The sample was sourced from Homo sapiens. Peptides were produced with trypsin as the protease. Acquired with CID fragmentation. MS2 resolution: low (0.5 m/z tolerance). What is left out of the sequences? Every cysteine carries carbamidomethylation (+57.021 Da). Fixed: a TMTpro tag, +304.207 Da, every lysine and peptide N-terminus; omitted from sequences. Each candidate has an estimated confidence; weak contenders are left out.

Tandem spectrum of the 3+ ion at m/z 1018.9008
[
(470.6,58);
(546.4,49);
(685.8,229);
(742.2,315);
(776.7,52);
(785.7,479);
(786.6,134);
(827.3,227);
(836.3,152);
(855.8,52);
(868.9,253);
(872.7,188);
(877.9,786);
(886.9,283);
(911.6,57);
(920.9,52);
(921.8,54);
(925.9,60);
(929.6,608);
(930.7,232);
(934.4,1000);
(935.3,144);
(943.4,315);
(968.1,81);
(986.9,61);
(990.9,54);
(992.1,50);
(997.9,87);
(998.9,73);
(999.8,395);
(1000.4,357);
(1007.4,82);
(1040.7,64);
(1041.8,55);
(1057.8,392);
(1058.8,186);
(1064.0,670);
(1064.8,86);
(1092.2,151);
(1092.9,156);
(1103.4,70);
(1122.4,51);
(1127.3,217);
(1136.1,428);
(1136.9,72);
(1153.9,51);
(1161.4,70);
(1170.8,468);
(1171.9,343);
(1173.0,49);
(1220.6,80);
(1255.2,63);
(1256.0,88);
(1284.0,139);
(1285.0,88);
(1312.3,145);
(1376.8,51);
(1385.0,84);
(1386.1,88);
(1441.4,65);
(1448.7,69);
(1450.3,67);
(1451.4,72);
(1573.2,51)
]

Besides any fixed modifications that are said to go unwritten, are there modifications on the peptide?
No modification to report.

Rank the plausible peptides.
#1 KSDITSELSTTIIQGSPAALEER (confident)

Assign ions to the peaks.
b3^2+	470.6
y4	546.4
b7^2+	685.8
b8^2+	742.2
y7	785.7
y7 isotope	786.6
b10^2+	836.3
y8	872.7
b11-H2O^2+	877.9
b11^2+	886.9
y9-H2O	911.6
b3-H2O	921.8
y9	929.6
y9 isotope	930.7
b12-H2O^2+	934.4
b12^2+	943.4
b13-H2O^2+	990.9
b13^2+	999.8
y10-NH3	1040.7
y10	1057.8
b14^2+	1064.0
b15^2+	1092.2
b16^2+	1136.1
b5	1153.9
y11	1170.8
y11 isotope	1171.9
y12	1284.0
y12 isotope	1285.0
y13	1385.0
y13 isotope	1386.1

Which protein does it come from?
Centrosomal protein of 192 kDa (CEP192, Q8TEP8), residues 1063 to 1085.

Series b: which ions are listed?
b3, b5, b7, b8, b10, b11, b12, b13, b14, b15 and b16.